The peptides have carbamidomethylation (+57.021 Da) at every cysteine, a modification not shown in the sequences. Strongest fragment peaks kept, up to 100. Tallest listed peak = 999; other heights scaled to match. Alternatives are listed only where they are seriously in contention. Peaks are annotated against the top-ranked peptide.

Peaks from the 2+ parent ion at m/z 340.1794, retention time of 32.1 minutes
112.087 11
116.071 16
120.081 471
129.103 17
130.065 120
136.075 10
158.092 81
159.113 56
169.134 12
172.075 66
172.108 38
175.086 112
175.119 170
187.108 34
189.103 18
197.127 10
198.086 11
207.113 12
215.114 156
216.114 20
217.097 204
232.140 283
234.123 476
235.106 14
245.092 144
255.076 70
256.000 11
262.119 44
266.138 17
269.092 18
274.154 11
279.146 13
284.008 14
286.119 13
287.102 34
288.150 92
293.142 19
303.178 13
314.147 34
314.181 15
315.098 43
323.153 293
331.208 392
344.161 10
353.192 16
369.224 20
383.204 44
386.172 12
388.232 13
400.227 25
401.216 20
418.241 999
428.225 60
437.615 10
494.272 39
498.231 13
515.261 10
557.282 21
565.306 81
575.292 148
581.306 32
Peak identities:
- 175.12: y1 +R
- 232.14: y2 +G
- 331.21: y3 +V
- 418.24: y4 +S
- 565.31: y5 +F
- 262.12: b2 +NF
- 158.09: y1-NH3
- 215.11: y2-NH3
- 314.18: y3-NH3
- 400.23: y4-H2O
- 401.22: y4-NH3
- 274.15: y5-H2O++
- 245.09: b2-NH3
- 234.12: a2
- 159.11: internal SV-CO
- 187.11: internal SV
- 207.11: internal FS-CO
- 217.10: internal FS-H2O
- 235.11: internal FS
- 112.09: immonium R-NH3
- 120.08: immonium F
Potential peptides:
1) NFSVGR [99%]
Precursor error: -1.0 ppm
Explained intensity: 70%
Cleavages seen: 5 of 5
Observed mass: 678.344 Da

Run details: The origin of the sample is Homo sapiens. Tandem mass spectra were obtained by HCD.